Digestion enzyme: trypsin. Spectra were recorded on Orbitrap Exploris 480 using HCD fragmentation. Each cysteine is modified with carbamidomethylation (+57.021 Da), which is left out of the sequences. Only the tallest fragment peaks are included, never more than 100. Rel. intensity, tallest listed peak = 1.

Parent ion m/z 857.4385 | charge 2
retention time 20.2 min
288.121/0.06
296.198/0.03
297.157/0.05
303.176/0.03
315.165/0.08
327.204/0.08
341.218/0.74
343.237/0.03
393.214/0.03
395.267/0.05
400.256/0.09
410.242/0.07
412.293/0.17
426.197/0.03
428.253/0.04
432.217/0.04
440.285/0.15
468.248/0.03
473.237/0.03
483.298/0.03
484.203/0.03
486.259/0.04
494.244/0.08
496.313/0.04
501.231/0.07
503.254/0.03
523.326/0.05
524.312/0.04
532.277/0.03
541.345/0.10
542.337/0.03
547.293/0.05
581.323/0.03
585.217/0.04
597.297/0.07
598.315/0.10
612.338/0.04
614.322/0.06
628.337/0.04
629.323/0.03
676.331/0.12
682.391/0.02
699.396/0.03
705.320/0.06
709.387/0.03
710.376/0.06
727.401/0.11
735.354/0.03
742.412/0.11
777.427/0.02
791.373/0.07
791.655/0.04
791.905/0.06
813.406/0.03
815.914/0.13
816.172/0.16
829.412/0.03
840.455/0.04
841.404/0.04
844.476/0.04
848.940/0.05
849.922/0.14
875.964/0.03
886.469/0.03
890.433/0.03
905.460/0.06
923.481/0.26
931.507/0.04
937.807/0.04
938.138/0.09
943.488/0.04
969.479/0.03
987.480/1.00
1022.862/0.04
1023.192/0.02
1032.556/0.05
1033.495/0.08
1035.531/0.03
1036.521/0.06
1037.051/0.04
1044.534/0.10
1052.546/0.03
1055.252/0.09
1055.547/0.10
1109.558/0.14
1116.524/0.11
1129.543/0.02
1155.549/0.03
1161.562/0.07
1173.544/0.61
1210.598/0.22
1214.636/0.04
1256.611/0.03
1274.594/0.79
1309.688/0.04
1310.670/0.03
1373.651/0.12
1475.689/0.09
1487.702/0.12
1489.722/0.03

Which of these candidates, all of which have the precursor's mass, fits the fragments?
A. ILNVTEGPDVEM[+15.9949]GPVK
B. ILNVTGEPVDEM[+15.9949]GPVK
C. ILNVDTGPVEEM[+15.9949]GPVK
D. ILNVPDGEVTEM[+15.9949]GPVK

B, that is, ILNVTGEPVDEM[+15.9949]GPVK.

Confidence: 99%
Fragment matches: 987.480 (y9), 1274.594 (y12), 341.218 (b3), 1173.544 (y11), 923.481 (y9-CH4SO), 1210.598 (y12-CH4SO), 412.293 (a4), 440.285 (b4), 1373.651 (y13), 1487.702 (y14), 676.331 (y6), 1116.524 (y10), 727.401 (b7), 541.345 (b5), 400.256 (y4), 315.165 (int(NVT)), 494.244 (y9²⁺), 327.204 (int(LNV)), 791.373 (y7), 791.905 (y15-H2O²⁺), 288.121 (int(TGE)), 710.376 (b7-NH3), 523.326 (b5-H2O), 848.940 (p-NH3²⁺), 297.157 (int(NVT-H2O)), 547.293 (y5), 428.253 (int(LNVT)), 612.338 (y6-CH4SO), 524.312 (b5-NH3), 709.387 (b7-H2O), 343.237 (y3), 969.479 (y9-H2O), 735.354 (y14-H2O²⁺), 581.323 (b6-NH3), 1155.549 (y11-H2O), 890.433 (y8)